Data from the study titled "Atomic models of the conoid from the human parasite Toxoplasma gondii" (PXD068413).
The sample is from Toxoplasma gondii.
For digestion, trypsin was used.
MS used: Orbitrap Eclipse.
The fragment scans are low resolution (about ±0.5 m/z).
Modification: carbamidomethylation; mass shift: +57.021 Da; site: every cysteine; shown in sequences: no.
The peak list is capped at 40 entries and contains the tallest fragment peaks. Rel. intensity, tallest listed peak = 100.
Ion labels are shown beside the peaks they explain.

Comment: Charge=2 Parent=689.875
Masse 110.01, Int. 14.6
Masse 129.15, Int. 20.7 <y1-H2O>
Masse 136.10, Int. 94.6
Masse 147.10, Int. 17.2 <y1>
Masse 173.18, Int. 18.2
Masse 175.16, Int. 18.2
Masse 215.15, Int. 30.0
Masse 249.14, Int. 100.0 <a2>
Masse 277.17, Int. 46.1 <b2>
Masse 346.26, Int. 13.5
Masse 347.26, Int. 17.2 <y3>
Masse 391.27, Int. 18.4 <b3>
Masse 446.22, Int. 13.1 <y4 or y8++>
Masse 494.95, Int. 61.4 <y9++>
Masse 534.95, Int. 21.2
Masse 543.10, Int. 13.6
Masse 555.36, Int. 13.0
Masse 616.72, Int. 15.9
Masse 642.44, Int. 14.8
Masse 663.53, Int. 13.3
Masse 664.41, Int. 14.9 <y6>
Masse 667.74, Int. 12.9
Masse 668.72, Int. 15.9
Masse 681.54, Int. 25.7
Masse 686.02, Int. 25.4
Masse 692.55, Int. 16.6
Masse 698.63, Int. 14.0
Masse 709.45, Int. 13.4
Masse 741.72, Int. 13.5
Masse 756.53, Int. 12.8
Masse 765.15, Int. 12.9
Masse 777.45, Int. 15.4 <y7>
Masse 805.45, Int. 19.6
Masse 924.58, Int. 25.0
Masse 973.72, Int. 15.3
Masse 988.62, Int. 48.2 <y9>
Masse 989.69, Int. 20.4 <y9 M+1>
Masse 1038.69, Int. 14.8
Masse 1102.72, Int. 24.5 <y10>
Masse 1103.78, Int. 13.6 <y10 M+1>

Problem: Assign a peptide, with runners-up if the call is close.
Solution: {"YINPNLM(+15.99)AVVTK": 0.99}

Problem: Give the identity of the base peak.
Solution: The ion a2 accounts for m/z 249.14: the first 2 residues (YI), charge 1+, minus CO.

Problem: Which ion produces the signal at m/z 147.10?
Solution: Peak m/z 147.10 -> y1: the last residue (K), charge 1+.

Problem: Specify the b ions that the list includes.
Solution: b2 and b3.